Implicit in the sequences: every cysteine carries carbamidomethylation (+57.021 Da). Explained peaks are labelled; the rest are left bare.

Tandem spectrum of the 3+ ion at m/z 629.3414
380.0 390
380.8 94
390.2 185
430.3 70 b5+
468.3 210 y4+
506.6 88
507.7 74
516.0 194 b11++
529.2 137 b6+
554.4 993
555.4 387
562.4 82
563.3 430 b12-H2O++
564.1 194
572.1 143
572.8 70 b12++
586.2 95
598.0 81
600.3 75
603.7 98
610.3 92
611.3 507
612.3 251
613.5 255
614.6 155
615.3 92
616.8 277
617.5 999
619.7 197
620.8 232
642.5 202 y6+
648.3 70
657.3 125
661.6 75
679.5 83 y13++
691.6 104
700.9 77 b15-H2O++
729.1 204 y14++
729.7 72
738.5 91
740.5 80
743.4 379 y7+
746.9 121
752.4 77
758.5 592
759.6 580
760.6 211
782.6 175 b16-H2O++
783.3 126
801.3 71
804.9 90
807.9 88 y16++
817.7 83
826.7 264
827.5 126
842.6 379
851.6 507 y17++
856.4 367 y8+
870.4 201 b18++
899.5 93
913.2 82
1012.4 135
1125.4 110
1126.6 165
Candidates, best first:
* ALSSAVSISTILTSSYASK, confident, 99%
Chemical formula: C82H140N20O30; Calculated mass: 1885.0044 Da; Mass error: -1.1 ppm; Share of listed intensity explained: 25%; Bonds covered: 9 of 18; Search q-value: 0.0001

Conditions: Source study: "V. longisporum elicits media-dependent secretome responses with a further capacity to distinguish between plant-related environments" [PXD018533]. The analysed material came from Verticillium longisporum. Conditions of this sample: strain: Vl43; material: culture supernatant (exoproteome); medium: simulated xylem medium; time: 4 days in test medium after 4 days pre-culture. Digestion enzyme: trypsin. Spectra were acquired by CID fragmentation; the instrument was LTQ Orbitrap Velos. Low-resolution MS/MS; allow 0.5 m/z on fragment masses.